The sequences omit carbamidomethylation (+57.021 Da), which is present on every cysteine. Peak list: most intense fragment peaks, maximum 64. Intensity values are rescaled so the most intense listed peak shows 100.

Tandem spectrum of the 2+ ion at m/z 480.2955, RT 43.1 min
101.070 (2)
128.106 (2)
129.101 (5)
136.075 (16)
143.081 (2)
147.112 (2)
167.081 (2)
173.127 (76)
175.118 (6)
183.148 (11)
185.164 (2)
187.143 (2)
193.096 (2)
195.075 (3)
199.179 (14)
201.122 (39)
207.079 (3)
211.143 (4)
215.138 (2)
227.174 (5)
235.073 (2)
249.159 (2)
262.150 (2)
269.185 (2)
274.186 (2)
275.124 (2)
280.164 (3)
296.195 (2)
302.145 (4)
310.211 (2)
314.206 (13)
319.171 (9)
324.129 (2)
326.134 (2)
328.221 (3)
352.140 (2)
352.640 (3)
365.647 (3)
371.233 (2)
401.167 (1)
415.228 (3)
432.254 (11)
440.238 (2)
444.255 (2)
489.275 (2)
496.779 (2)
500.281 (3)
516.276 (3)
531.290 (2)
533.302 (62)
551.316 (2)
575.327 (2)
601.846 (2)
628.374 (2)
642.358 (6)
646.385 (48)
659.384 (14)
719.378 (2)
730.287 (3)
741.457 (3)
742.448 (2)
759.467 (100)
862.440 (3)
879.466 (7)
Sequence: TVLITLGSR (prob. 65%) / TVIITLGSR (prob. 35%)
I/L variants: identical fragment masses.
Ion assignments under the best match:
m/z 759.47: y7+
m/z 173.13: a2+
m/z 533.30: y5+
m/z 646.39: y6+
m/z 201.12: b2+
m/z 199.18: int. LI-CO
m/z 314.21: b3+
m/z 432.25: y4+
m/z 319.17: y3+
m/z 175.12: y1+
m/z 227.17: int. LI
m/z 302.15: y3-NH3+
m/z 328.22: int. LIT
m/z 741.46: y7-H2O+
m/z 516.28: y5-NH3+
m/z 415.23: y4-NH3+
m/z 310.21: int. LIT-H2O
m/z 742.45: y7-NH3+
m/z 187.14: int. IT-CO
m/z 215.14: int. IT
m/z 628.37: y6-H2O+
m/z 371.23: y7-H2O++
m/z 296.20: b3-H2O+
m/z 262.15: y2+

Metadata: Enzymatic digestion was performed using trypsin. Spectra from Orbitrap Fusion Lumos, fragmentation method HCD.